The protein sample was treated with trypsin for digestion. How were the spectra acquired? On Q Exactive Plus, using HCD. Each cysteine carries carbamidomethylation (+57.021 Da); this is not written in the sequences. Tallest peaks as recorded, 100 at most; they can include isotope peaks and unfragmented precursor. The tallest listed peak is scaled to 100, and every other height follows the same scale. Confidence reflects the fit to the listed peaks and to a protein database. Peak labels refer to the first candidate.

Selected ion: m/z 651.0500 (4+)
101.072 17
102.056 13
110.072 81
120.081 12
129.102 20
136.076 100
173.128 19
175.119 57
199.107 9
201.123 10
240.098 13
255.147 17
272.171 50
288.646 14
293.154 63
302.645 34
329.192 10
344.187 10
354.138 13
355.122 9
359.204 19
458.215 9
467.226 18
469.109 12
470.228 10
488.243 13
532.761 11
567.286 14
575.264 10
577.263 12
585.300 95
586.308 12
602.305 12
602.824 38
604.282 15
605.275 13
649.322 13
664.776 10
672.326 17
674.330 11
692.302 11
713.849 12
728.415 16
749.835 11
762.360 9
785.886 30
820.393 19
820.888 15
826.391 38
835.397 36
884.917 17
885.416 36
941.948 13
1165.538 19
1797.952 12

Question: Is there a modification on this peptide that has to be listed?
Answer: Yes - phosphorylation on S8.

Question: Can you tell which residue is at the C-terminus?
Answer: Arginine, written R.

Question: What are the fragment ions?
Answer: y1 +R 175.119; y2 +P 272.171; y3 +S 359.204; y4 +E 488.243; y5 +P 585.300; y5(2+) 293.154; y6 +S 672.326; y7 +Y 835.397; y13(2+) 785.886; y2-NH3 255.147; y5-H2O 567.286; y14-H3PO4(2+) 820.393; y15-H3PO4(2+) 884.917; b2-NH3 240.098; b3-H2O 354.138; b3-NH3 355.122; b4-H2O 467.226; b5-H2O 604.282; b5-NH3 605.275; b5-H2O(2+) 302.645; a1 101.072; immonium E 102.056; immonium H 110.072; immonium Y 136.076; y5 iso1 586.308; y14-H3PO4(2+) iso1 820.888

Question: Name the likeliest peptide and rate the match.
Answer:
1. QQDLHLES[+79.9663]PQRQPEYSPESPR, firm, 99%